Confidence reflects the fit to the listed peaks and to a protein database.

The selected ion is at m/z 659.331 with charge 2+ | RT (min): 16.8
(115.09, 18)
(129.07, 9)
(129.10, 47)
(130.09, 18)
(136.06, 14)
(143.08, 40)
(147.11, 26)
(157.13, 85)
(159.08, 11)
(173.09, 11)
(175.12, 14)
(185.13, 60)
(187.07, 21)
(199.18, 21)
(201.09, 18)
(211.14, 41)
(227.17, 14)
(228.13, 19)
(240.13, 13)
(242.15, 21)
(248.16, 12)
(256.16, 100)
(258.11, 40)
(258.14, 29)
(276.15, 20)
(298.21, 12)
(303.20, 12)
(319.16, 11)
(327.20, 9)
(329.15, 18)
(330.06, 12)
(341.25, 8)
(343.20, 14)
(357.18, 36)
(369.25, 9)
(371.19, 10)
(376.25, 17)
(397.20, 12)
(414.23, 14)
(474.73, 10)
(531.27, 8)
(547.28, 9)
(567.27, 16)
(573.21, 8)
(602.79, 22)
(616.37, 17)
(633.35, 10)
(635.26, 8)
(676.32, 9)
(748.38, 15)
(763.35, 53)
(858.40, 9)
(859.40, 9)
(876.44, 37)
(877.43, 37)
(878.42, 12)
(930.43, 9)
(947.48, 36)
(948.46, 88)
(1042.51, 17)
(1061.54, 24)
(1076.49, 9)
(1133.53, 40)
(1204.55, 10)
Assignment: LAGEAISERDEK, probability 0.99
Theoretical neutral mass: 1316.6572 Da; Backbone bonds with an ion: 10 of 11; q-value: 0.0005; Protein's organism: Nitrospira moscoviensis; Neutral mass: 1316.647 Da; Stretches of unproven order: R9-D10
Fragment ions:
  147.11 y1
  276.15 y2
  547.28 y4
  676.32 y5
  763.35 y6
  876.44 y7
  947.48 y8
  1133.53 y10
  567.27 y10(2+)
  602.79 y11(2+)
  185.13 b2
  242.15 b3
  371.19 b4
  1042.51 b10
  129.10 y1-H2O
  130.09 y1-NH3
  258.14 y2-H2O
  157.13 a2
  343.20 a4
  258.11 int. AGE
  329.15 int. AGEA

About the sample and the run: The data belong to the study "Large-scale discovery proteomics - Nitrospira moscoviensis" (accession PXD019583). The sample under study is from Nitrospira moscoviensis. Proteins were proteolysed with trypsin. The spectra were recorded on Q Exactive.